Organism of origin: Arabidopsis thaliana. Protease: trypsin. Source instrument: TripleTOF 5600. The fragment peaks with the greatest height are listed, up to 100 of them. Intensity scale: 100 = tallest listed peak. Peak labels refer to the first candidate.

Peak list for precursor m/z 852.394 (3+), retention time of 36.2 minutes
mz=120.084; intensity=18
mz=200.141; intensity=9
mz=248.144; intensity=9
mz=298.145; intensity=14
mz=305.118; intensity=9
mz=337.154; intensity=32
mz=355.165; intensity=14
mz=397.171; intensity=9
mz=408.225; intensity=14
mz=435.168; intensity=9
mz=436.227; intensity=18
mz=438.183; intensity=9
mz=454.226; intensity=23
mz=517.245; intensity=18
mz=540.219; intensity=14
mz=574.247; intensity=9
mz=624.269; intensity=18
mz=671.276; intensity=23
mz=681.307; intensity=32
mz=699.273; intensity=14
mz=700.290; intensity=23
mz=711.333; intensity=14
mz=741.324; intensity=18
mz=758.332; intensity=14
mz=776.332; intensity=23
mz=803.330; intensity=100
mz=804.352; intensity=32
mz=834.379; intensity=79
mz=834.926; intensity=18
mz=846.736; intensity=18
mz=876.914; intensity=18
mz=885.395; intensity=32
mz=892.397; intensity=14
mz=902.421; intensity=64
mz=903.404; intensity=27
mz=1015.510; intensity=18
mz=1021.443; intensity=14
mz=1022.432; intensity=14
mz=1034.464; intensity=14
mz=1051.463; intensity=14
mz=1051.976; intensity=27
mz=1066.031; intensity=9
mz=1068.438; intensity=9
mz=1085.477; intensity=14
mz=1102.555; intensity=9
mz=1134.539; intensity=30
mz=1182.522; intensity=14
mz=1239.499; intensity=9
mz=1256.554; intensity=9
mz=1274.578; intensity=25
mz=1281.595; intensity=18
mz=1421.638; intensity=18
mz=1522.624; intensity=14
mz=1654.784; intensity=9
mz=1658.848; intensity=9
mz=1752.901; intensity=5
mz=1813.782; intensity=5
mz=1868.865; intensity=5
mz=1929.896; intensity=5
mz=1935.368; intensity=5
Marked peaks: 120.084 immonium F; 337.154 b3-H2O; 355.165 b3; 408.225 int FIF; 436.227 b4-H2O; 454.226 b4; 517.245 y4; 671.276 y6-NH3; 681.307 int PC(+57.02)YFI; 711.333 y13 2+; 803.330 y7; 885.395 y8-NH3; 902.421 y8; 1015.510 y9; 1021.443 b8; 1051.463 y18 2+; 1085.477 y10-NH3; 1134.539 b9; 1256.554 y12-H2O; 1274.578 y12; 1281.595 b10; 1421.638 y13
Top hit: EPQVPC(+57.02)YFIFGDSLVDNGNNNR (0.90)
Modified residues: carbamidomethylation on C6
Calculated monoisotopic mass: 2554.1547 Da
Measured neutral mass: 2554.160 Da